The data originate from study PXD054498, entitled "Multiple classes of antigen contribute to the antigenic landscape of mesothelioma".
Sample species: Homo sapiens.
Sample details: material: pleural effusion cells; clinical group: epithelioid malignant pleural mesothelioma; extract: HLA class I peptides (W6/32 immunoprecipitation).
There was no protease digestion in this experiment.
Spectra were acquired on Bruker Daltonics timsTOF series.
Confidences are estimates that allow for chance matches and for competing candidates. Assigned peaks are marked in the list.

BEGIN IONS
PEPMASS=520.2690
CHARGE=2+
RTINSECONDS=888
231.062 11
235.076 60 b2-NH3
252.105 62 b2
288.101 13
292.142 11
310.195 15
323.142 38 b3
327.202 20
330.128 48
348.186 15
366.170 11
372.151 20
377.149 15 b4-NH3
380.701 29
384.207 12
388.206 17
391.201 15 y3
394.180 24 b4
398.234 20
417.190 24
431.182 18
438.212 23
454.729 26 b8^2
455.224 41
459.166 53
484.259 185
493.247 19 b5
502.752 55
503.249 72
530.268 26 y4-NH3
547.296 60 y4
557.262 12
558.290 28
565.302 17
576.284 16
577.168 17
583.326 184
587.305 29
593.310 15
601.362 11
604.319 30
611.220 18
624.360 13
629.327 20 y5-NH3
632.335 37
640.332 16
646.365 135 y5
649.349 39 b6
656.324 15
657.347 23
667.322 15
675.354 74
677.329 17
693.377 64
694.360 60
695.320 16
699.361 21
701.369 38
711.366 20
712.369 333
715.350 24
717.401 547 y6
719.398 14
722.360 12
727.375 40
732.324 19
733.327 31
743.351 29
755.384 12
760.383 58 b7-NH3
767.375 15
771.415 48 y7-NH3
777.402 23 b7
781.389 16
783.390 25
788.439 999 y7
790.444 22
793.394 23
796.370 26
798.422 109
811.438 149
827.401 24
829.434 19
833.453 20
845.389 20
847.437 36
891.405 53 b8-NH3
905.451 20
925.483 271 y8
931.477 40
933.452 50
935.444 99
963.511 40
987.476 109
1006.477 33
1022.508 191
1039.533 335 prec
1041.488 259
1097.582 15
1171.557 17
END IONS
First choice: NHAAVRQML
Confidence in the match: near certain, 99%
Modified residues: none; Intensity explained: 46%; Bond coverage: 8 of 8; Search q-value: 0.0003; Observed mass: 1038.523 Da; Residues the ladder does not order: none